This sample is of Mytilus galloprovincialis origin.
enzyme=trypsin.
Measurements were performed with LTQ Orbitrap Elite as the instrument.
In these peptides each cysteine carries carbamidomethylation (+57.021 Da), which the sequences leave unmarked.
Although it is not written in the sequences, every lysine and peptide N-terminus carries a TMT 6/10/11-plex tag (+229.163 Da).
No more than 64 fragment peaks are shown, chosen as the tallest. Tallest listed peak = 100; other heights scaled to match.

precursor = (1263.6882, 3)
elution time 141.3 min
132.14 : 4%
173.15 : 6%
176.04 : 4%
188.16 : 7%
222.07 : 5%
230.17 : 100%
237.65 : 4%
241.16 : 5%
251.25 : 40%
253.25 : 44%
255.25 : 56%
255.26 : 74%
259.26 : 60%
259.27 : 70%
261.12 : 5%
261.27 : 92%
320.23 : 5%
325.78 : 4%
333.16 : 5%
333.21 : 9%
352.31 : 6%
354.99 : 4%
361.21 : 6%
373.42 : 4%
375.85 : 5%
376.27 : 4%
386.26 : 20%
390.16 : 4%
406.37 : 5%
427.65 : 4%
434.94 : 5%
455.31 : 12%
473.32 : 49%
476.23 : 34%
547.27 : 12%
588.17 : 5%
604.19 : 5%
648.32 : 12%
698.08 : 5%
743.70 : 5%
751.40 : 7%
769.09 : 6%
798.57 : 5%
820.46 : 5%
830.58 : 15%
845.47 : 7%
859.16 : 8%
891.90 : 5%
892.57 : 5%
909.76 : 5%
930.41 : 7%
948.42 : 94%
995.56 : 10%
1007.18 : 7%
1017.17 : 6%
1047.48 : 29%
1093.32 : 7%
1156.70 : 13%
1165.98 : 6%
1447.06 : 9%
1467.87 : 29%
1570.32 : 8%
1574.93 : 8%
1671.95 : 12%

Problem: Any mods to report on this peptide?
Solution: No modification to report.

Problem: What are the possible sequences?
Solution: MDATANDVPKPYEVQGFPTIYYKPK 0.99

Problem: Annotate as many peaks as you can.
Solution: 230.17 intact tag, 333.21 a1, 361.21 b1, 376.27 y1, 390.16 PYE internal, 455.31 y2-H2O, 473.32 y2, 476.23 b2, 547.27 b3, 648.32 b4, 751.40 b10++, 830.58 y3, 930.41 b7-H2O, 948.42 b7, 995.56 PTIYYK internal, 1047.48 b8, 1156.70 y5, 1467.87 y8

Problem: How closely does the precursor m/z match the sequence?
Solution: Referenced to the computed m/z of 1263.6963, the error is -6.4 ppm.

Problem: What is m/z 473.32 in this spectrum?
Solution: m/z 473.32, ion y2, the last 2 residues (PK), charge 1+.

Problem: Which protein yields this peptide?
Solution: Protein disulfide-isomerase (MGAL_10B041861, A0A8B6G1S8), residues 420 to 444.

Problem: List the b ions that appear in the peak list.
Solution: b1, b2, b3, b4, b7, b8 and b10.